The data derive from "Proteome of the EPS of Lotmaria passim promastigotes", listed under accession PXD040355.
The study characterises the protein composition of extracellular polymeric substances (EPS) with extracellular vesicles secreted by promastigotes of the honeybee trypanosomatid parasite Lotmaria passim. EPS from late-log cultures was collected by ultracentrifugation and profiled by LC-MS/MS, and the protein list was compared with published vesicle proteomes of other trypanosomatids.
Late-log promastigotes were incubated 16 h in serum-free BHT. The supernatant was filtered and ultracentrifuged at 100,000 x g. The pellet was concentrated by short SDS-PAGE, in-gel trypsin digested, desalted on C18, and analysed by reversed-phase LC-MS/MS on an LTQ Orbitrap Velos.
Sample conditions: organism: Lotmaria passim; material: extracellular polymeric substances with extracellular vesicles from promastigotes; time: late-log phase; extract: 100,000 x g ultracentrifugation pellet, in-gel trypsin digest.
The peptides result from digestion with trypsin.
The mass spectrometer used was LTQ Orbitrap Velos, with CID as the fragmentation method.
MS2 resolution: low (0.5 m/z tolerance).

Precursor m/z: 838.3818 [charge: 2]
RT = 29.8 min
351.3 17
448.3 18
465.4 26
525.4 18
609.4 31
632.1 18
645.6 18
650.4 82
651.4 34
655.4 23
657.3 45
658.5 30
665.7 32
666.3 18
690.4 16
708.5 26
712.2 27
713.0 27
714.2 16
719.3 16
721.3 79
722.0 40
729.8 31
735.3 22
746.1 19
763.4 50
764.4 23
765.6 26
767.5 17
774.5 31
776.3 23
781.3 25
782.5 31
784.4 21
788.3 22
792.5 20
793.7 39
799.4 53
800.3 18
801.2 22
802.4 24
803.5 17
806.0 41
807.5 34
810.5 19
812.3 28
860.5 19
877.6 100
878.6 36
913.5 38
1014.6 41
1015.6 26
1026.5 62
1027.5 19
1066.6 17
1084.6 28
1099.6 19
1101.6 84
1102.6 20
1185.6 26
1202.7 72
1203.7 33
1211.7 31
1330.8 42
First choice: GC(cam)QGATSHNLGQNFGK (very strong, 99%)
PTMs: carbamidomethylation on C2 | Monoisotopic mass: 1674.7533 Da | Error: -2.5 ppm | Bond coverage: 10 of 15 | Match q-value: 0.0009
Explained peaks: 351.3 y3; 448.3 y4-NH3; 465.4 y4; 650.4 y6; 651.4 y6 13C; 763.4 y7; 764.4 y7 13C; 765.6 b15 2+; 781.3 b8-H2O; 799.4 b8; 800.3 b8 13C; 860.5 y8-NH3; 877.6 y8; 878.6 y8 13C; 913.5 b9; 1014.6 y9; 1015.6 y9 13C; 1026.5 b10; 1027.5 b10 13C; 1066.6 b11-NH3; 1084.6 y10-NH3; 1101.6 y10; 1102.6 y10 13C; 1185.6 y11-NH3; 1202.7 y11; 1203.7 y11 13C; 1211.7 b12; 1330.8 y13